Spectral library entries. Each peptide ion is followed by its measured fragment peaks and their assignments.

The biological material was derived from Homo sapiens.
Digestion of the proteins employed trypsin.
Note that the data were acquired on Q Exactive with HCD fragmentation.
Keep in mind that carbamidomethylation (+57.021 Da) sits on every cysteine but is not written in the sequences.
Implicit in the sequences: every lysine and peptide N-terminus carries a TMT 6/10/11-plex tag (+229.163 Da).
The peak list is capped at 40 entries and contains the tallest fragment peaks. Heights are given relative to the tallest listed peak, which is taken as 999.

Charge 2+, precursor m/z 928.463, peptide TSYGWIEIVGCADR
peak 138.055 242
peak 158.092 159 y1-NH3
peak 159.092 147 immonium W
peak 175.119 999 y1
peak 176.160 120
peak 230.170 873 tag ion
peak 243.133 130 int IE
peak 248.180 201
peak 273.119 113 y2-NH3
peak 287.192 105
peak 303.223 279 a1
peak 331.218 380 b1
peak 376.275 118
peak 390.254 144 a2
peak 418.250 360 b2
peak 553.318 262 a3
peak 561.209 122 y5-NH3
peak 578.235 247 y5
peak 581.312 258 b3
peak 638.335 528 b4
peak 677.303 194 y6
peak 790.387 340 y7
peak 796.418 425 a5
peak 824.414 627 b5
peak 919.429 291 y8
peak 919.955 112 parent-NH3++
peak 937.499 302 b6
peak 1032.515 236 y9
peak 1066.540 801 b7
peak 1179.623 269 b8
peak 1218.595 185 y10
peak 1275.613 395 y11
peak 1278.694 176 b9
peak 1438.677 248 y12
peak 1525.709 369 y13
peak 1626.758 164
peak 1681.786 155
peak 1697.795 275
peak 1698.791 727
peak 1701.801 434
Probability: 0.99

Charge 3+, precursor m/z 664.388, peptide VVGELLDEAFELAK
peak 120.081 427 immonium F
peak 185.056 56
peak 191.118 72 int AF-CO
peak 217.082 52 int DE-CO
peak 219.113 46 int AF
peak 226.064 60
peak 229.118 152 int LD
peak 230.170 312 tag ion
peak 245.077 331 int DE
peak 249.123 88 int FE-CO
peak 277.118 170 int FE
peak 301.243 59 a1
peak 316.114 47 int DEA
peak 329.238 195 b1
peak 342.202 98 int LLD
peak 358.160 53 int LDE
peak 364.231 82
peak 376.275 724 y1
peak 420.773 120
peak 428.307 161 b2
peak 447.313 956 y2
peak 485.328 94 b3
peak 513.336 41
peak 560.397 528 y3
peak 586.376 79 a4
peak 614.371 879 b4
peak 671.430 68 y4-H2O
peak 675.424 34
peak 689.440 282 y4
peak 699.461 60 a5
peak 709.443 41 b5-H2O
peak 726.451 33
peak 727.455 999 b5
peak 823.372 32
peak 836.508 145 y5
peak 840.539 341 b6
peak 936.459 35
peak 955.566 470 b7
peak 1084.608 212 b8
peak 1155.646 175 b9
Probability: 0.99

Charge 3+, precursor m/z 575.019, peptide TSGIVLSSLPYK
peak 120.081 164
peak 136.076 60 immonium Y
peak 183.113 59
peak 228.135 55
peak 230.171 519 tag ion
peak 233.129 66
peak 248.181 155
peak 252.134 53
peak 253.093 52
peak 318.700 145 y3++
peak 331.218 52 b1
peak 335.229 110
peak 344.216 63
peak 376.276 703 y1
peak 418.250 46 b2
peak 422.242 53
peak 433.298 242
peak 450.239 65
peak 457.298 79
peak 458.279 82
peak 475.272 246 b3
peak 490.321 64
peak 491.769 56
peak 492.272 76
peak 539.340 407 y2
peak 549.323 47
peak 560.362 197 a4
peak 571.366 127
peak 580.367 107
peak 588.356 999 b4
peak 604.365 54
peak 619.362 60 y3-NH3
peak 636.393 991 y3
peak 659.432 72 a5
peak 687.425 994 b5
peak 800.509 141 b6
peak 869.532 75 b7-H2O
peak 887.543 62 b7
peak 938.552 88
peak 956.563 222 b8-H2O
Probability: 0.99